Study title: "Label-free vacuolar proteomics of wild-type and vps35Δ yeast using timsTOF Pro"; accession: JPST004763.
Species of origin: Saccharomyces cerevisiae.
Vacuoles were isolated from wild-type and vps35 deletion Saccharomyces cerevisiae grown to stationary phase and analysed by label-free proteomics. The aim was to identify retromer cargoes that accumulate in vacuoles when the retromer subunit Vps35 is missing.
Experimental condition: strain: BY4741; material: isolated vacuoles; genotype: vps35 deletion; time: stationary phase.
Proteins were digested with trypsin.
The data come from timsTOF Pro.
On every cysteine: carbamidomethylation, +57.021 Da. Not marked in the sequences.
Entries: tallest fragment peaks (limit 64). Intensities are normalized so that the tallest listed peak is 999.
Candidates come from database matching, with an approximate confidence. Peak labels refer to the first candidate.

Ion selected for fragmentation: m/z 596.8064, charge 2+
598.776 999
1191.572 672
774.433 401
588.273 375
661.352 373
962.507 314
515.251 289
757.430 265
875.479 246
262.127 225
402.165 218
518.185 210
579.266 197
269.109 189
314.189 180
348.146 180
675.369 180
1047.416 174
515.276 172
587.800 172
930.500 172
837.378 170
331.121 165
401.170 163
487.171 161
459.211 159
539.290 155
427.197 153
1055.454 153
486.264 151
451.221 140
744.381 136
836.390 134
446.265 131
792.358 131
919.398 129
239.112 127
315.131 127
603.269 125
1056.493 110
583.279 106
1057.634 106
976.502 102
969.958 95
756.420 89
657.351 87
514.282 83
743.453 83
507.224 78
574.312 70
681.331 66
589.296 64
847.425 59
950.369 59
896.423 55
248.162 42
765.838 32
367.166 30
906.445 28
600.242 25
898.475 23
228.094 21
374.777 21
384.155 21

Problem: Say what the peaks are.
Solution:
446.27  y4
574.31  y5 +Q
661.35  y6 +S
774.43  y7 +L
875.48  y8 +T
962.51  y9 +S
756.42  y7-H2O
401.17  b4-H2O
587.80  precursor-H2O^2+

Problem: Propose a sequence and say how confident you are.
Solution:
- TESTLSQDALK, 0.99